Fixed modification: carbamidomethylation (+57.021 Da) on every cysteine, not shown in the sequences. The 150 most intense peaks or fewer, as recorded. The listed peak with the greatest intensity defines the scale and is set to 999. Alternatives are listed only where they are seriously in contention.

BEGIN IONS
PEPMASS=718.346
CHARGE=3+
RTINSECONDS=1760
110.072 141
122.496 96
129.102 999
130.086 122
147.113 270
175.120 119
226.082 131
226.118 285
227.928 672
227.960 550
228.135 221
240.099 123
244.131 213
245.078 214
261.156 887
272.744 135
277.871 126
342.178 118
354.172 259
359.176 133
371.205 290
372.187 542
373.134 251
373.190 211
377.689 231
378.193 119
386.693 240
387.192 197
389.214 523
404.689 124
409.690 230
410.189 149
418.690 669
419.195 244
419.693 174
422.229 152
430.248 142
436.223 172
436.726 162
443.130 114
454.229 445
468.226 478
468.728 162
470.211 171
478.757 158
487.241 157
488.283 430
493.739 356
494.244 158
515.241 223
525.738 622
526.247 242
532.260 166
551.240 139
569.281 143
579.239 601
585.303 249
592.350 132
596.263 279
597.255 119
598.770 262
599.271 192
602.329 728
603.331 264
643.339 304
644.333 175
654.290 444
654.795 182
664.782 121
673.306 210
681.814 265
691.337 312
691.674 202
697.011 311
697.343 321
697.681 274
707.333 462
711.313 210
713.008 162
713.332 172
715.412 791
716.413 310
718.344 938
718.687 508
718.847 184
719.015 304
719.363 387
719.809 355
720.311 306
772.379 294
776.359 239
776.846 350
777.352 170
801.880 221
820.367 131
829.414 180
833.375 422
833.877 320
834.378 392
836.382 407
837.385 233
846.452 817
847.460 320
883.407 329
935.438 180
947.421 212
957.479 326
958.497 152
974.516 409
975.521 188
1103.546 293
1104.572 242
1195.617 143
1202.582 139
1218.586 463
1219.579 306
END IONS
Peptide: GRM(+15.99)SMKEVDEQMLNVQNK
Probability correct: 70%
Close rivals: GRMSM(+15.99)KEVDEQMLNVQNK (25%)
Positional isomers that this scan does not fully resolve.
Peaks accounted for for the first candidate:
ion	m/z
y1 +K	147.11
y2 +N	261.16
y3 +Q	389.21
y4 +V	488.28
y5 +N	602.33
y6 +L	715.41
y7 +M	846.45
y8 +Q	974.52
y9 +E	1103.55
y10 +D	1218.59
b5	579.24
b6 +K	707.33
b6^2	354.17
b7 +E	836.38
b7^2	418.69
b8 +V	935.44
b8^2	468.23
b9^2 +D	525.74
b11^2 +EQ	654.29
b13^2 +ML	776.36
b14^2 +N	833.38
y1-H2O	129.10
y1-NH3	130.09
y2-NH3	244.13
y3-H2O	371.21
y3-NH3	372.19
y5-NH3	585.30
y7-NH3	829.41
y8-NH3	957.48
b5-CH4SO	515.24
b6-CH4SO	643.34
b7-CH4SO	772.38
b7-H2O^2	409.69
a5	551.24
parent-CH4SO^3	697.01
parent^3	718.34
int. LN	228.14
int. DE	245.08
int. NVQ	342.18
int. MLN	359.18
int. DEQ	373.13
int. QML	373.19
b7-H2O^2 13C	410.19
b7^2 13C	419.20
b7^2 13C2	419.69
b8^2 13C	468.73
y5 13C	603.33
b11^2 13C	654.80
parent-CH4SO^3 13C	697.34
parent-CH4SO^3 13C2	697.68
y6 13C	716.41
b14^2 13C	833.88
b14^2 13C2	834.38
b7 13C	837.39
y7 13C	847.46
y8 13C	975.52
y10 13C	1219.58

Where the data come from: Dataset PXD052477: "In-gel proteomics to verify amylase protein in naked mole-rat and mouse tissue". The study's record names Mus musculus and Heterocephalus glaber. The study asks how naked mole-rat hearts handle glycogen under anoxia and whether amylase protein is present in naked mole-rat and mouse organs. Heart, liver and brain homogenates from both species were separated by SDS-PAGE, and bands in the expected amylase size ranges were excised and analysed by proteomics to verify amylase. Experimental condition: extract: in-gel tryptic digest. Cleavage enzyme: trypsin. Instrument = Orbitrap Exploris 480; fragmentation = HCD.